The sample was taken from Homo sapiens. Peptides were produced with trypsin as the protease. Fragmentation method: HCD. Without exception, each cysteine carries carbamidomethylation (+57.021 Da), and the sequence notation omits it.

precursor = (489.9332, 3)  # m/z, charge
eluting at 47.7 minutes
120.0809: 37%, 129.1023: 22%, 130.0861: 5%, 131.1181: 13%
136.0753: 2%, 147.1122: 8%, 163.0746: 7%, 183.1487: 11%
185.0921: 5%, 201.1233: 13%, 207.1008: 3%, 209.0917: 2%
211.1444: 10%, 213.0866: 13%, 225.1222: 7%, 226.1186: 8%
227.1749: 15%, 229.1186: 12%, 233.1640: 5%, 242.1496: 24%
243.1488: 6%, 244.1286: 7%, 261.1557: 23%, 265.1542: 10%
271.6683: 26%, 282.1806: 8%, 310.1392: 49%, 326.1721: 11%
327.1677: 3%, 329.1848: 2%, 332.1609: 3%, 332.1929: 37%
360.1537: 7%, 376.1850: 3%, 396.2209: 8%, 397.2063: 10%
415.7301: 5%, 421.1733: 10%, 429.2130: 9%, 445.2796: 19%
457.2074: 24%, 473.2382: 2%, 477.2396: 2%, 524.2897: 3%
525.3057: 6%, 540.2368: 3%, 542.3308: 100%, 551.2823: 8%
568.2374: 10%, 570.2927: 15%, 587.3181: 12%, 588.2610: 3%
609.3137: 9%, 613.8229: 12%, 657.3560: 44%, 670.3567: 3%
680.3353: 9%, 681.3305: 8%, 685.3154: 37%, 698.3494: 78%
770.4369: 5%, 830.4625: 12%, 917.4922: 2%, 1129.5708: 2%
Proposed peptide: LQPPDFIDPLANK
Assignment confidence: confident, 99%
Lower-ranked matches: -
Chemical formula: C68H106N16O20 | Explained intensity: 83% | Protein: RNA polymerase II elongation factor ELL (ELL, P55199) | Protein's organism: Homo sapiens | Precursor neutral mass: 1466.778 Da | Residues the ladder does not order: L1-Q2, P3-D5
Ion assignments:
120.0809: 37% [immonium F], 129.1023: 22% [y1-H2O], 130.0861: 5% [y1-NH3], 131.1181: 13% [unknown]
136.0753: 2% [unknown], 147.1122: 8% [y1], 163.0746: 7% [unknown], 183.1487: 11% [internal PL-CO]
185.0921: 5% [internal PD-CO], 201.1233: 13% [internal ID-CO], 207.1008: 3% [unknown], 209.0917: 2% [unknown]
211.1444: 10% [internal PL], 213.0866: 13% [internal PD], 225.1222: 7% [b2-NH3], 226.1186: 8% [internal QP]
227.1749: 15% [unknown], 229.1186: 12% [internal ID], 233.1640: 5% [unknown], 242.1496: 24% [b2]
243.1488: 6% [unknown], 244.1286: 7% [y2-NH3], 261.1557: 23% [y2], 265.1542: 10% [unknown]
271.6683: 26% [y5++], 282.1806: 8% [internal PLA], 310.1392: 49% [internal PPD], 326.1721: 11% [internal IDP]
327.1677: 3% [unknown], 329.1848: 2% [y6++], 332.1609: 3% [unknown], 332.1929: 37% [y3]
360.1537: 7% [internal PDF], 376.1850: 3% [internal DFI], 396.2209: 8% [internal PLAN], 397.2063: 10% [internal DPLA]
415.7301: 5% [unknown], 421.1733: 10% [unknown], 429.2130: 9% [unknown], 445.2796: 19% [y4]
457.2074: 24% [internal PPDF], 473.2382: 2% [internal PDFI], 477.2396: 2% [unknown], 524.2897: 3% [unknown]
525.3057: 6% [y5-NH3], 540.2368: 3% [unknown], 542.3308: 100% [y5], 551.2823: 8% [b5]
568.2374: 10% [unknown], 570.2927: 15% [internal PPDFI], 587.3181: 12% [unknown], 588.2610: 3% [unknown]
609.3137: 9% [unknown], 613.8229: 12% [y11++], 657.3560: 44% [y6], 670.3567: 3% [a6]
680.3353: 9% [b6-H2O], 681.3305: 8% [b6-NH3], 685.3154: 37% [internal PPDFID], 698.3494: 78% [b6]
770.4369: 5% [y7], 830.4625: 12% [unknown], 917.4922: 2% [unknown], 1129.5708: 2% [unknown]